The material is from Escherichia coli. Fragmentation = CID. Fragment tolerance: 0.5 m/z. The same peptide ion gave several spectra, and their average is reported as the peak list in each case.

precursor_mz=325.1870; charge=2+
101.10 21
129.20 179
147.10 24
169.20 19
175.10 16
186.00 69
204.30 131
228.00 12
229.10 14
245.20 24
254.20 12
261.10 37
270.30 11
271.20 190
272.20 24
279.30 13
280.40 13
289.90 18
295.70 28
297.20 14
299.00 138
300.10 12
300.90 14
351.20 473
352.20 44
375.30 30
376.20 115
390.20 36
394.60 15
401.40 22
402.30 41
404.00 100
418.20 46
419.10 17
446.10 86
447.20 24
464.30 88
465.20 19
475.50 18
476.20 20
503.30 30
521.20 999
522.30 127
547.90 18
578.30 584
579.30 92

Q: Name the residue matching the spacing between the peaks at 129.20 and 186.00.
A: Subtraction gives 56.80, which matches the residue mass of glycine (G) (57.02).

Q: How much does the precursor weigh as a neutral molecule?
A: 648.359 Da, found by subtracting 1.00728 from the m/z and multiplying the difference by 2.

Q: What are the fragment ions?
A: 147.10 = y1 +K; 204.30 = y2 +G; 351.20 = y3 +F; 464.30 = y4 +L; 521.20 = y5 +G; 261.10 = y5²⁺; 578.30 = y6 +G; 129.20 = b2 +AG; 186.00 = b3 +G; 299.00 = b4 +L; 446.10 = b5 +F; 101.10 = a2; 271.20 = a4; 418.20 = a5; 352.20 = y3 isotope; 465.20 = y4 isotope; 522.30 = y5 isotope; 579.30 = y6 isotope

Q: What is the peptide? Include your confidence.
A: AGGLFGK
Probability correct: 99%
Other candidates: none close